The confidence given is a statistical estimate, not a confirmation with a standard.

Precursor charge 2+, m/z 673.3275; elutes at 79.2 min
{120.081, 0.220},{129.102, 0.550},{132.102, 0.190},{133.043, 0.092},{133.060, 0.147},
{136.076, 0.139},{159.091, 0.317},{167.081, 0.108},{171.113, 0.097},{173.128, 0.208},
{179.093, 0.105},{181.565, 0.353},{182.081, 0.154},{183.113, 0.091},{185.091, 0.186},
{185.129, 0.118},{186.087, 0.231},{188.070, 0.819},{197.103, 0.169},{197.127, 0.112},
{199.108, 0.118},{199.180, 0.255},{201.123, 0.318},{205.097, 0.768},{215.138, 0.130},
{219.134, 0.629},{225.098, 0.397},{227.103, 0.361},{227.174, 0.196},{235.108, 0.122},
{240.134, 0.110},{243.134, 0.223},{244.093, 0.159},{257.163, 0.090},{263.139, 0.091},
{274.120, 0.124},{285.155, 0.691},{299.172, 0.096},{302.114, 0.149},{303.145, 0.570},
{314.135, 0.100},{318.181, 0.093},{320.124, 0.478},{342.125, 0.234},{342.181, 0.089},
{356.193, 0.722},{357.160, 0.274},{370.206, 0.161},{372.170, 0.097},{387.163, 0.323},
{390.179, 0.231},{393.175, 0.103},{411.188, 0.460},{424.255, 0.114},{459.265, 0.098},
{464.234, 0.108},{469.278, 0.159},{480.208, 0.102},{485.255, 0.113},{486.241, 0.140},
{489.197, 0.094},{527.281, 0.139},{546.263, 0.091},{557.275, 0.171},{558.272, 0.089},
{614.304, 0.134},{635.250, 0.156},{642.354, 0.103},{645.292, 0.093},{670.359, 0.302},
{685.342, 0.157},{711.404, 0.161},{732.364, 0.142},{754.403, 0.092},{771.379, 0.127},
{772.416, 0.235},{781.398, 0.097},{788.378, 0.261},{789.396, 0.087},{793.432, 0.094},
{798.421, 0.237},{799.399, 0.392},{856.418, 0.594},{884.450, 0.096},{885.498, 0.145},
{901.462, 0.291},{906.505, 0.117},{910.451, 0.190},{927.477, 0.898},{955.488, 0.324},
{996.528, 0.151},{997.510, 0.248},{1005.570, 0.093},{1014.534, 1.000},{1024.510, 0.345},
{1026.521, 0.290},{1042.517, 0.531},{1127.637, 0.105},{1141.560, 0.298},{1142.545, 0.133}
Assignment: C(cam)PVKEALEVDW (99%)
PTMs: carbamidomethylation on C1
Chemical formula: C60H92N14O19S
Calculated mass: 1344.6384 Da
Mass error: +1.5 ppm
Explained intensity: 21%
Cleavages seen: 8 of 10
Species: Homo sapiens
Residues the ladder does not order: C1-V3
Fragment ions: a1 133.04, imm W 159.09, y1 205.10, y2-H2O 302.11, y2 320.12, b3 357.16, b8^2 464.23, b4 485.26, y8-H2O^2 486.24, b5 614.30, b6 685.34, y6 732.36, b7-NH3 781.40, b7 798.42, b8-NH3 910.45, b8 927.48, b9 1026.52, b10 1141.56

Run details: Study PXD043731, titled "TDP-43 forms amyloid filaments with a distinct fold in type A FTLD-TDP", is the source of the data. Biological source: Homo sapiens. The study determines cryo-EM structures of assembled TDP-43 filaments from prefrontal cortex of individuals with type A FTLD-TDP. Mass spectrometry of the sarkosyl-insoluble, pronase-treated filament fraction was used to identify post-translational modifications of assembled TDP-43. The two runs are STAGE-tip fractions of chymotryptic digests; there is no control group. Digestion of the proteins employed chymotrypsin. The instrument in this experiment was Orbitrap Eclipse; ions were fragmented by HCD.